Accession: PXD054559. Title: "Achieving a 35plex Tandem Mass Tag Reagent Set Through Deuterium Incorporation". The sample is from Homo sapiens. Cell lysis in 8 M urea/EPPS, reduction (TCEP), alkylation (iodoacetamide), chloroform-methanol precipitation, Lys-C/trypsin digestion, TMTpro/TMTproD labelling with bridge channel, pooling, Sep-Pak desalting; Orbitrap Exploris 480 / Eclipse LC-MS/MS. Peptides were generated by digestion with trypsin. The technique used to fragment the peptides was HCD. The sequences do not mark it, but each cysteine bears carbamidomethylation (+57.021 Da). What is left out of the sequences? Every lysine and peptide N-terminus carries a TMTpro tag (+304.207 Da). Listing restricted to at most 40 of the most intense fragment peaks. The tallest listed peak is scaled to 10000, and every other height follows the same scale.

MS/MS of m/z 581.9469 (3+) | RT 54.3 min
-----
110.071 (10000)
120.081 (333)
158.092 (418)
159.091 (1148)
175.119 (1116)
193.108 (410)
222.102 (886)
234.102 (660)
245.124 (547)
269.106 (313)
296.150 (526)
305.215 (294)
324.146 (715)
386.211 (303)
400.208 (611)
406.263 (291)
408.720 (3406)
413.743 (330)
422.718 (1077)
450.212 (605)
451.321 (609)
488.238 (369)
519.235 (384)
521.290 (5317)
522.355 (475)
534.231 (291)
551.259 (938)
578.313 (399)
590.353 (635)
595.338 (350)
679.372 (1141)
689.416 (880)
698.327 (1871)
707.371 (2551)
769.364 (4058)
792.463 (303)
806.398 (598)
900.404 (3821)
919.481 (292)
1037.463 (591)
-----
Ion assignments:
110.071: imm. H
120.081: imm. F
158.092: y1-NH3+
159.091: imm. W
175.119: y1+
245.124: y2-NH3+
269.106: HM internal
296.150: WH-CO internal
305.215: cleaved tag
324.146: WH internal
406.263: b1+
422.718: b4++
450.212: y4+
488.238: b5++
519.235: y9++
521.290: b2+
534.231: y5-NH3+
551.259: y5+
679.372: a3+
698.327: y6+
707.371: b3+
769.364: y7+
900.404: y8+
1037.463: y9+
Best hit: TDWHMAFTGMSR - high, 99%
Theoretical neutral mass: 1742.8193 Da
Mass error: -0.3 ppm
Matched intensity: 78%
From protein: Protein PRRC1 (PRRC1, Q96M27)
Protein positions: 410-421
Organism: Homo sapiens
Neutral mass: 1742.819 Da
Residues whose order the peaks leave open: G9-S11